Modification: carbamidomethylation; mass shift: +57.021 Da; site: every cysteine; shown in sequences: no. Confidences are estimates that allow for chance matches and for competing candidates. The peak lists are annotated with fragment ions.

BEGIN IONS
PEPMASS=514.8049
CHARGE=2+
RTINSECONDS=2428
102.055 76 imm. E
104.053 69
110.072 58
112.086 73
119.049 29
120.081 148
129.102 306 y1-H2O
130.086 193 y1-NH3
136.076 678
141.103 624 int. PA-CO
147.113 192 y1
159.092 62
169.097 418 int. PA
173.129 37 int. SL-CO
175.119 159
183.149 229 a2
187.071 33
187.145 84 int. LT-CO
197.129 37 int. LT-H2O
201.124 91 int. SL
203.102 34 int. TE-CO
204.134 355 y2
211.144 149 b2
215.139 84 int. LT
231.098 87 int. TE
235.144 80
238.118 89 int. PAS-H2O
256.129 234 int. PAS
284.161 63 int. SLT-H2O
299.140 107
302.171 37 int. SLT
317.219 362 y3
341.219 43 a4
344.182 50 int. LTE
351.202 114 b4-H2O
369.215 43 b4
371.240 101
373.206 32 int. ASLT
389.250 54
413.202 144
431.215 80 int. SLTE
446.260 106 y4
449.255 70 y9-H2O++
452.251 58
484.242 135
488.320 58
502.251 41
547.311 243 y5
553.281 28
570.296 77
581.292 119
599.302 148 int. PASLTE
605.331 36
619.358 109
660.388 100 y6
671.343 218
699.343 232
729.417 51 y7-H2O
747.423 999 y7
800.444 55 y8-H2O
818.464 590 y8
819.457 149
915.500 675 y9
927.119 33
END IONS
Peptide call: LPASLTEIGK
P(correct): 0.99
PTMs: none
Monoisotopic mass: 1027.5914 Da
Precursor mass error: +3.8 ppm
Explained intensity: 70%
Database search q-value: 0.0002
Protein: Surface antigen BspA (TPE_1291, S6A3Q6)
Precursor neutral mass: 1027.595 Da

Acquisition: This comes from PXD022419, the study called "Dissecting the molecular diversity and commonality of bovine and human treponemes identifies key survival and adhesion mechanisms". Recorded for this sample: organism: Treponema pedis; material: cell pellet. Digestion protease: trypsin. Spectra from Q Exactive.